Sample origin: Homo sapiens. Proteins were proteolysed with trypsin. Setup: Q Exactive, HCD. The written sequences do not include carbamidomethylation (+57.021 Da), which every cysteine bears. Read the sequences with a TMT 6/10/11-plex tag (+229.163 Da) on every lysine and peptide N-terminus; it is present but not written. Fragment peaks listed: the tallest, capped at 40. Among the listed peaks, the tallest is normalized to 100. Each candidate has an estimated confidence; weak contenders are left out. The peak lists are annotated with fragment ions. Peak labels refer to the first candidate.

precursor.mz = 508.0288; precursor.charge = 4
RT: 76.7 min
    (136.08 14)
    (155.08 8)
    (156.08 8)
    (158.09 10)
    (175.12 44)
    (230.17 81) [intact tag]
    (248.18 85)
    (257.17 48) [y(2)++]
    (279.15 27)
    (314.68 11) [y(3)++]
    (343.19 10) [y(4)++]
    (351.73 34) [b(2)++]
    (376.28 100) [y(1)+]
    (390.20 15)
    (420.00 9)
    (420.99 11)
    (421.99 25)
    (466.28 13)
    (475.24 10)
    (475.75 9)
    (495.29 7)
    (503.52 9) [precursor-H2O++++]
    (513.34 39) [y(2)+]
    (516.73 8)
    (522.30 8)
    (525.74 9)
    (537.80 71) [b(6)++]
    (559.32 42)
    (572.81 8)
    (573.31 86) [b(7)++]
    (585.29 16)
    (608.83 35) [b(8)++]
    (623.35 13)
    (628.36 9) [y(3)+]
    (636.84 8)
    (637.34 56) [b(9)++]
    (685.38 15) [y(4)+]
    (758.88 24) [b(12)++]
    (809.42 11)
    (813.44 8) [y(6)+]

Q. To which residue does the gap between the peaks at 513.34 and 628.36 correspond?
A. Gap of 115.02 observed, consistent with residue mass 115.03 for aspartate (D).

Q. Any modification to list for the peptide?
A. Modifications to report: none.

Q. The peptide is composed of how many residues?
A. A total of 14 residues.

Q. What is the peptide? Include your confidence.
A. KDEGEGAAGAGDHK (confidence 99%)

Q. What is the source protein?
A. A-kinase anchor protein 12 (AKAP12, Q02952), residues 203 to 216.